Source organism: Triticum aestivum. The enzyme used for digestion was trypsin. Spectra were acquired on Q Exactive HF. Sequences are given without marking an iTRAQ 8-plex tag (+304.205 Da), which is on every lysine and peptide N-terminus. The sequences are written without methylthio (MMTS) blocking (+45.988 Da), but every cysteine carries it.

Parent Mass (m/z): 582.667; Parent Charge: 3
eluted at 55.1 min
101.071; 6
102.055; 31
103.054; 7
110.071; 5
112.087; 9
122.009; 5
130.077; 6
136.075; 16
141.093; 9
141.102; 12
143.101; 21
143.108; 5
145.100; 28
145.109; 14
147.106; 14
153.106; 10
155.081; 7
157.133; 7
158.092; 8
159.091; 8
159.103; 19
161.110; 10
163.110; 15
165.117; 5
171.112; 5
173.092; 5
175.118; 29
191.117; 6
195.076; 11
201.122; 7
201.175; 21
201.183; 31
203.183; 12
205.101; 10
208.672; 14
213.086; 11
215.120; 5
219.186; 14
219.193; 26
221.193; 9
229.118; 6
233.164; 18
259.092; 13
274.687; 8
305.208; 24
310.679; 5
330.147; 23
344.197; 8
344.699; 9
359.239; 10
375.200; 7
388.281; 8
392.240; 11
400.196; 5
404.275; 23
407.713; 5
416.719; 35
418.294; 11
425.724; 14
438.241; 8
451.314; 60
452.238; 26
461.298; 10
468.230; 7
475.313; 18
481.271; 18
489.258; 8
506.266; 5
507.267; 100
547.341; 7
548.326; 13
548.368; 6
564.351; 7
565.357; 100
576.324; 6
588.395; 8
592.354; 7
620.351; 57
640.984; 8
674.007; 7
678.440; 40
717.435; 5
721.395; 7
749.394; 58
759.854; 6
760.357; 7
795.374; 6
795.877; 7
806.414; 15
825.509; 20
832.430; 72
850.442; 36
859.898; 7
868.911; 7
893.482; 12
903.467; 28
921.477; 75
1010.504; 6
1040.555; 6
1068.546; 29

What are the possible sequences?
SDLETAFLNK (99%)

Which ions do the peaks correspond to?
451.314 (y1), 565.357 (y2), 678.440 (y3), 825.509 (y4), 392.240 (b1), 507.267 (b2), 620.351 (b3), 749.394 (b4), 850.442 (b5), 921.477 (b6), 1068.546 (b7), 548.326 (y2-NH3), 489.258 (b2-H2O), 832.430 (b5-H2O), 903.467 (b6-H2O), 592.354 (a3), 721.395 (a4), 893.482 (a6), 1040.555 (a7), 155.081 (internal TA-H2O), 173.092 (internal TA), 201.122 (internal DL-CO), 229.118 (internal DL), 375.200 (internal FLN), 102.055 (imm E), 305.208 (whole tag)